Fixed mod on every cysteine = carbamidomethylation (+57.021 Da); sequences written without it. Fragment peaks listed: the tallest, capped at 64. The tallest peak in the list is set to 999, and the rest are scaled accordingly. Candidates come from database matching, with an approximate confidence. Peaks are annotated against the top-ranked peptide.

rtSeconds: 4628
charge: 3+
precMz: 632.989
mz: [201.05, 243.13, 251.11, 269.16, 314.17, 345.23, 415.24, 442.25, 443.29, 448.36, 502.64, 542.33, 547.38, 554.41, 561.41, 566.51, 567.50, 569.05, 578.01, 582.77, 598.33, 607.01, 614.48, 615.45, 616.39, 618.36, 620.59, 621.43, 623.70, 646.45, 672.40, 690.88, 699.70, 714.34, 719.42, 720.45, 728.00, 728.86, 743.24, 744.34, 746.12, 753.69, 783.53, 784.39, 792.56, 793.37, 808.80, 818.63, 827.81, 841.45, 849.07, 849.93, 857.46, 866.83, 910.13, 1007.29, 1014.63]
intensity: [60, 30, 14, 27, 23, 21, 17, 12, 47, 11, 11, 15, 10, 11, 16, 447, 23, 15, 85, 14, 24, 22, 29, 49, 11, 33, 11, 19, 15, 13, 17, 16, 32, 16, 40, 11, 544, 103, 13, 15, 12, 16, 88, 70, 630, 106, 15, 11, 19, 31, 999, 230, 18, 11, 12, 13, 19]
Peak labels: y15 2+ = 849.07; y14 2+ = 792.56; y13 2+ = 728.00; y15 3+ = 566.51; y7 = 783.53; y10 2+ = 578.01; b2 = 201.05; b4 = 443.29; y12 2+ = 699.70; b3 = 314.17; y3 = 345.23
Interpretation: SLLEGQDAHYNNLPTPK (99%)
Theoretical neutral mass: 1895.9377 Da
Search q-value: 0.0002
Protein match: Keratin, type I cytoskeletal 19 (KRT14, A0A8I3NXE8)
Residues: 476-492
Taxon: Canis lupus

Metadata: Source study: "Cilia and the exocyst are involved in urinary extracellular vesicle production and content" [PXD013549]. In terms of species, the sample is from Canis lupus familiaris. Protease used: trypsin. Instrument of acquisition: LTQ Orbitrap Elite. The fragment scans are low resolution (about ±0.5 m/z).